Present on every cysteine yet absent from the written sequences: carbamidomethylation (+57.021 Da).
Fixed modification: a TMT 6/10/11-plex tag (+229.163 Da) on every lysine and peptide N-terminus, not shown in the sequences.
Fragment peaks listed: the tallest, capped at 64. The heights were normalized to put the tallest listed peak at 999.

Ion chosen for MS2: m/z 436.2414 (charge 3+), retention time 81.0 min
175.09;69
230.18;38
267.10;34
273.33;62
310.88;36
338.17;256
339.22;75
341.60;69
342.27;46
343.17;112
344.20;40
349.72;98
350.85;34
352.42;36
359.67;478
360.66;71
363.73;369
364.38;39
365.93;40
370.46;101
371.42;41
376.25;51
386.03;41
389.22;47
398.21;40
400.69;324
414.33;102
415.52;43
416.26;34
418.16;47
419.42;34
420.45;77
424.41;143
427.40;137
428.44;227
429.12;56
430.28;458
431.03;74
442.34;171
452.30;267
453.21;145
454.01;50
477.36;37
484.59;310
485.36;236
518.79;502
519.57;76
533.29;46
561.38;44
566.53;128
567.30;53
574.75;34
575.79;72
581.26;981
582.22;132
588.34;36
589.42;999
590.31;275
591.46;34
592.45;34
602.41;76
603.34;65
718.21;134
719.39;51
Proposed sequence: LVFHENYR (99%)
Elemental formula: C58[13C]4H92N15[15N]O15 | Precursor error: -0.7 ppm | Bond coverage: 7 of 7 | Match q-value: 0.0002
Explained peaks:
- 175.09: y1
- 338.17: y2
- 343.17: b1
- 359.67: y5++
- 363.73: b4++
- 414.33: a2
- 424.41: y6-H2O++ or b2-H2O
- 428.44: b5++
- 430.28: prec-H2O+++
- 442.34: b2
- 452.30: y3
- 561.38: a3
- 581.26: y4
- 582.22: y4 iso1
- 589.42: b3
- 590.31: b3 iso1
- 718.21: y5
- 719.39: y5 iso1

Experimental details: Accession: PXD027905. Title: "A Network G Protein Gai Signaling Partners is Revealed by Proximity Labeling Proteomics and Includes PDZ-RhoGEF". organism=Homo sapiens. Digestion: trypsin. Tandem mass spectra were obtained on Orbitrap Fusion by means of CID fragmentation. The fragment scans are low resolution (about ±0.5 m/z).